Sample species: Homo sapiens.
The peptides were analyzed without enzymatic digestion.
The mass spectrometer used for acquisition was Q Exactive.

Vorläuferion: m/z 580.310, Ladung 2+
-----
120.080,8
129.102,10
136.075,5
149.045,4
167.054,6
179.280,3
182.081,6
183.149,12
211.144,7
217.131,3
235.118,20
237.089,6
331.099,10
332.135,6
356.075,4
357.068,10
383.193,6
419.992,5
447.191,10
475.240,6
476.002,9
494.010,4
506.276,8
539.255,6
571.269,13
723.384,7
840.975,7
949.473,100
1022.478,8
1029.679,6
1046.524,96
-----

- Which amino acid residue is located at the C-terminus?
  Tyrosine, symbol Y.

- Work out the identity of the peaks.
  949.473,y7
1046.524,y8
183.149,a2
211.144,b2
723.384,y5
182.081,y1
475.240,y7^2
136.075,immonium Y

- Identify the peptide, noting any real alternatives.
  LPPEEKQRY [95%]

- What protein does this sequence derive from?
  High mobility group protein 20A (HMG20A, Q9NP66), residues 144 to 152.

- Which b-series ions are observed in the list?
  b2.